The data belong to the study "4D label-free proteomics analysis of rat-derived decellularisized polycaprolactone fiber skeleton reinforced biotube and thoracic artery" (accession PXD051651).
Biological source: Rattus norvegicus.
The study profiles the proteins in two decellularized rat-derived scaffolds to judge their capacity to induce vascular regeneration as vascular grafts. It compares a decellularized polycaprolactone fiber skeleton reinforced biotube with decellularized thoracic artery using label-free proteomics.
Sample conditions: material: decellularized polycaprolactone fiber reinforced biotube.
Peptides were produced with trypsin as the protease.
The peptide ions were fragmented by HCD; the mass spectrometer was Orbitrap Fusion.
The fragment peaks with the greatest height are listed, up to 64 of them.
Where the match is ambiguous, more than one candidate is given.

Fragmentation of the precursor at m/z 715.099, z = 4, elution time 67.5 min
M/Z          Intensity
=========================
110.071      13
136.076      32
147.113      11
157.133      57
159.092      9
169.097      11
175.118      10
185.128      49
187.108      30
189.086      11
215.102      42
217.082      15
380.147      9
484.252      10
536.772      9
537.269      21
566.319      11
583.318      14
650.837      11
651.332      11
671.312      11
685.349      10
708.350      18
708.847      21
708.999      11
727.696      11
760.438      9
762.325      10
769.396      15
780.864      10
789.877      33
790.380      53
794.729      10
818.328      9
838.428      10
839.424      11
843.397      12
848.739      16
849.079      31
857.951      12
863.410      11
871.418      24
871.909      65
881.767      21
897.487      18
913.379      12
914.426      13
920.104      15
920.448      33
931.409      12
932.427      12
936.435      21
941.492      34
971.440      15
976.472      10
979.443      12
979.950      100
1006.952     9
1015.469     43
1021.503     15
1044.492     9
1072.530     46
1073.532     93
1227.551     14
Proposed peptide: VDVYTTHC(+57.02)PAGTSVQNMVHWTQVVK (confidence 90%)
Chemical formula: C125H193N35O38S2
Calculated monoisotopic mass: 2856.3687 Da
Matched intensity: 26%
Backbone bonds with an ion: 11 of 24
Protein match: Lysosomal acid lipase/cholesteryl ester hydrolase (Lipa, Q64194)
Order not shown by the fragments: Y4-H7, P9-V14, Q15-M17, W20-V23
Peak assignments: [(147.113, "y1"), (760.438, "y6"), (897.487, "y7"), (685.349, "y11^2+"), (941.492, "y17^2+"), (1021.503, "y18^2+"), (848.739, "y22^3+"), (881.767, "y23^3+"), (920.104, "y24^3+"), (215.102, "b2"), (931.409, "b17^2+"), (871.418, "b23^3+"), (769.396, "y13-H2O^2+"), (187.108, "a2"), (110.071, "immonium H"), (136.076, "immonium Y"), (159.092, "immonium W"), (849.079, "y22^3+ isotope")]